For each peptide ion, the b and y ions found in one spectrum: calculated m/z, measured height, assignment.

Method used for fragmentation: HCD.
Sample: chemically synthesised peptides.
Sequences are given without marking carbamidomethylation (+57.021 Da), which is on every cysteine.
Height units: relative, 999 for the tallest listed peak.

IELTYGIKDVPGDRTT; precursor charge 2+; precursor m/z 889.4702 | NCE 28
243.134 (500) = b2, 356.218 (190) = b3, 377.214 (270) = y3, 457.266 (160) = b4, 492.241 (10) = y4, 494.757 (40) = y9++, 549.263 (60) = y5, 579.809 (80) = y11++, 620.329 (40) = b5, 646.315 (999) = y6,
661.341 (310) = y12++, 677.350 (170) = b6, 711.865 (450) = y13++, 745.384 (679) = y7, 768.407 (849) = y14++, 779.417 (110) = b14++, 790.435 (90) = b7, 829.941 (100) = b15++, 832.928 (230) = y15++, 860.411 (480) = y8,
918.529 (20) = b8, 988.506 (579) = y9, 1033.556 (370) = b9, 1101.590 (140) = y10, 1132.625 (330) = b10, 1158.611 (609) = y11, 1229.678 (10) = b11, 1321.675 (250) = y12, 1401.726 (80) = b13, 1422.722 (150) = y13,
1535.806 (60) = y14

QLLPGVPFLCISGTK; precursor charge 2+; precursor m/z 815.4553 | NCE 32
147.113 (10) = y1, 242.150 (579) = b2, 305.182 (20) = y3, 355.234 (629) = b3, 392.214 (60) = y4, 505.298 (40) = y5, 511.771 (120) = y9++, 561.305 (10) = y10++, 608.377 (40) = b6, 638.342 (130) = y12++,
665.329 (120) = y6, 694.884 (60) = y13++, 778.413 (70) = y7, 925.481 (30) = y8, 1022.534 (989) = y9, 1121.602 (30) = y10, 1178.624 (90) = y11, 1275.677 (999) = y12, 1388.761 (90) = y13

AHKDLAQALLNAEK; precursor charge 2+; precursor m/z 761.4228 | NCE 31
147.113 (100) = y1, 209.103 (999) = b2, 276.155 (90) = y2, 337.198 (130) = b3, 347.193 (110) = y3, 452.225 (170) = b4, 461.235 (200) = y4, 474.767 (60) = b9++, 531.309 (10) = b10++, 565.309 (160) = b5,
574.320 (170) = y5, 588.330 (40) = b11++, 623.849 (50) = b12++, 636.346 (130) = b6, 657.375 (350) = y12++, 687.404 (110) = y6, 725.904 (260) = y13++, 758.441 (170) = y7, 764.405 (90) = b7, 835.442 (80) = b8,
886.499 (130) = y8, 948.526 (90) = b9, 957.536 (260) = y9, 1061.610 (70) = b10, 1070.620 (170) = y10, 1175.653 (50) = b11, 1185.647 (420) = y11, 1246.690 (40) = b12, 1313.742 (370) = y12, 1375.733 (30) = b13

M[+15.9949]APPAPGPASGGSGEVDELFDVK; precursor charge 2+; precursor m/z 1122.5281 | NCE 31
147.113 (50) = y1, 219.080 (40) = b2, 246.181 (180) = y2, 316.133 (80) = b3, 361.208 (60) = y3, 413.185 (50) = b4, 484.222 (100) = b5, 508.277 (90) = y4, 581.275 (30) = b6, 621.361 (30) = y5,
750.403 (40) = y6, 803.883 (50) = y16++, 832.394 (30) = y17++, 865.430 (40) = y7, 880.921 (300) = y18++, 916.439 (30) = y19++, 964.499 (30) = y8, 964.965 (20) = y20++, 1013.492 (999) = y21++, 1150.563 (30) = y10,
1294.616 (20) = y12, 1351.638 (50) = y13, 1438.670 (30) = y14, 1606.760 (60) = y16, 1760.834 (240) = y18, 1831.871 (20) = y19, 1928.924 (20) = y20

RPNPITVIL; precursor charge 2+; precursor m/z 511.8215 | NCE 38
132.102 (210) = y1, 233.132 (40) = b4++, 245.186 (230) = y2, 254.161 (110) = b2, 289.674 (40) = b5++, 340.198 (160) = b6++, 368.204 (200) = b3, 465.257 (20) = b4, 578.341 (100) = b5, 679.389 (619) = b6,
778.457 (999) = b7, 891.541 (130) = b8